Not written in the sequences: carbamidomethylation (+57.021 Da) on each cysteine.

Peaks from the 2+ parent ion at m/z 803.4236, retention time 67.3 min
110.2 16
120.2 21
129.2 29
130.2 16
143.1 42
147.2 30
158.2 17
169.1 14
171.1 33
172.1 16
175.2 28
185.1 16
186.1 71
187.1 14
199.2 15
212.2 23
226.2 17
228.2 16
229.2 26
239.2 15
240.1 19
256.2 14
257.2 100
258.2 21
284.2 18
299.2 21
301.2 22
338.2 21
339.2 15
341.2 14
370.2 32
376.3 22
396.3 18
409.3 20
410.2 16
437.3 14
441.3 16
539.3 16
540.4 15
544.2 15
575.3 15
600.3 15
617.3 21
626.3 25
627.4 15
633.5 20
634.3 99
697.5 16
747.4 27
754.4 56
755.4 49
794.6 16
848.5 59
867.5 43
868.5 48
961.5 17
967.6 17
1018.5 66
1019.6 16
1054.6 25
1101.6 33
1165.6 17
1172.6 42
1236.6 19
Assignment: NAALAM[Oxidation]GLTLPQAYR - firm, 99%
Elemental formula: C70H116N20O21S
Monoisotopic mass: 1604.8345 Da
Bonds covered: 12 of 14
Order not shown by the fragments: N1-A2, P11-Q12
Fragment ions:
| m/z | ion |
|---|---|
| 257.2 | b3 |
| 634.3 | y5 |
| 186.1 | b2 |
| 1018.5 | y9 |
| 848.5 | y7 |
| 370.2 | b4 |
| 175.2 | y1 |
| 747.4 | y6 |
| 229.2 | a3 |
| 617.3 | y5-NH3 or a7 |
| 338.2 | y2 |
| 409.3 | y3 |
| 240.1 | b3-NH3 |
| 1236.6 | y11 |
| 158.2 | a2 or y1-NH3 |
| 961.5 | y8 |
| 1165.6 | y10 |
| 794.6 | prec-H2O++ |
| 441.3 | b5 |
| 1019.6 | y9 isotope |
| 169.1 | b2-NH3 |

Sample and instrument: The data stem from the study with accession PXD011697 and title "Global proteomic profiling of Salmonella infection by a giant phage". The sample was obtained from Salmonella phage SPN3US. The proteins underwent trypsin digestion. The measurements were made on Orbitrap Fusion Lumos. Expect fragment mass errors of up to 0.5 m/z.